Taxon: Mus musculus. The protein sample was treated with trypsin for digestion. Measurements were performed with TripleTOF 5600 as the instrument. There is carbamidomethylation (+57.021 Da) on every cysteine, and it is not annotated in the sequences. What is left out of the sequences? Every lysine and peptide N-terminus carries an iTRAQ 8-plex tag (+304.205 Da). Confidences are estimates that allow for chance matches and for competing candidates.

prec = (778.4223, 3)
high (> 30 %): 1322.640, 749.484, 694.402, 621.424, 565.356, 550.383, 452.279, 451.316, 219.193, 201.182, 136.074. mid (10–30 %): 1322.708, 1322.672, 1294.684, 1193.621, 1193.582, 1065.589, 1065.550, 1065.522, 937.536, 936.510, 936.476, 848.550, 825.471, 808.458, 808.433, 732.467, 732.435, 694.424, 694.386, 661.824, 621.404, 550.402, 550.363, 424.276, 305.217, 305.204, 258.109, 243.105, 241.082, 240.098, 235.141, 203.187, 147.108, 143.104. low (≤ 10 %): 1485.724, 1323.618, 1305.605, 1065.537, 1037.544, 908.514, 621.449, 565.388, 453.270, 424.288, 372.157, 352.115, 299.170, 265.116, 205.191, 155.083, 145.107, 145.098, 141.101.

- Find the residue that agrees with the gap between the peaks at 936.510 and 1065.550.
  Peak-to-peak difference 129.040; matches glutamate (E), residue mass 129.043.

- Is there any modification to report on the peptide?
  None.

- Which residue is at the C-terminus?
  It is lysine (K).

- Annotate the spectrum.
  y1 +K	451.316
y2 +V	550.383
y3 +A	621.424
y4 +Q	749.484
y5 +V	848.550
b1 +F	452.279
b2 +L	565.356
b3 +E	694.402
b4 +N	808.458
b5 +Q	936.510
b6 +E	1065.550
b7 +Q	1193.621
b8 +E	1322.640
b9 +Y	1485.724
y4-17	732.467
b8-17	1305.605
a1	424.288
a5	908.514
internal QE-18	240.098
internal QE	258.109
internal VQA	299.170
imm Y	136.074

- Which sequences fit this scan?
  {"FLENQEQEYVQAVK": "confident"}

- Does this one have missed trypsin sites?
  There are none.

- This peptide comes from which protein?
  Annexin A1 (Anxa1, P10107), residues 13 to 26.